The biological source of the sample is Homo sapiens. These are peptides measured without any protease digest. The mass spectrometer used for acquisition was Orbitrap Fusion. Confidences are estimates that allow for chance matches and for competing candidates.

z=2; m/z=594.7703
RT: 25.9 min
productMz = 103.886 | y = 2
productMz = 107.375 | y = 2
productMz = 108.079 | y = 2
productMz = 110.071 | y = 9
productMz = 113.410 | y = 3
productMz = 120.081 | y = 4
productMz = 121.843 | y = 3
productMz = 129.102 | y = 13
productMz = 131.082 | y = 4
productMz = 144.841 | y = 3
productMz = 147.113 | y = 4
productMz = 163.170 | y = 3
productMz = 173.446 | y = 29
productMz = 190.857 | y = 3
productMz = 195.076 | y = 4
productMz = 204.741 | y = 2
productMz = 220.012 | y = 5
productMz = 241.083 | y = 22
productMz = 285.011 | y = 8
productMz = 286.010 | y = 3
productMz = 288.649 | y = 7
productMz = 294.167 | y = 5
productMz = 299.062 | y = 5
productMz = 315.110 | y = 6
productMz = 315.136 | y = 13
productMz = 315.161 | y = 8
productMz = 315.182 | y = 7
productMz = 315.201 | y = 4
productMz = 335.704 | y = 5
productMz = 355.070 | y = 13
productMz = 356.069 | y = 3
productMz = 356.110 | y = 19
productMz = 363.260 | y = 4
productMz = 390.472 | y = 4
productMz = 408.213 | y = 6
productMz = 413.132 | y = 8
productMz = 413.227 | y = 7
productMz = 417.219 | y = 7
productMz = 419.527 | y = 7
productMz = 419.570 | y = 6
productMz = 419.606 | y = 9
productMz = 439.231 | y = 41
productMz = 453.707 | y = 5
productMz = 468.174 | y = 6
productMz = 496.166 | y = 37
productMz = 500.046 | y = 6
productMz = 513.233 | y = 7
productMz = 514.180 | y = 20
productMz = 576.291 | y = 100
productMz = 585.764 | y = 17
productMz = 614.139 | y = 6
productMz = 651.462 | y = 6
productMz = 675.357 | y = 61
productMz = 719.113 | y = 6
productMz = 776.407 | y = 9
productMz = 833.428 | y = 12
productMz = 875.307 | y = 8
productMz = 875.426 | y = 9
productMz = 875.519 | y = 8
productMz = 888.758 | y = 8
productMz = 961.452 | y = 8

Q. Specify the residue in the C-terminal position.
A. Tyrosine (Y)

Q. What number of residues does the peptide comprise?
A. Length: 10 residues.

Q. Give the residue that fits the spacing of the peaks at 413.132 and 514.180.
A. Gap of 101.048 observed, consistent with residue mass 101.048 for threonine (T).

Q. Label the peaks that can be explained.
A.
439.231  y(3)
576.291  y(4)
675.357  y(5)
776.407  y(6)
833.428  y(7)
417.219  y(7)²⁺
241.083  b(2)
356.110  b(3)
413.132  b(4)
514.180  b(5)
453.707  b(8)²⁺
408.213  y(7)-H2O²⁺
496.166  b(5)-H2O
585.764  p-H2O²⁺
294.167  int HR
110.071  imm. H

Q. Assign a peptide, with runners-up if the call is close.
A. [Gln->pyro-Glu]-QEDGTVHRTY - 99%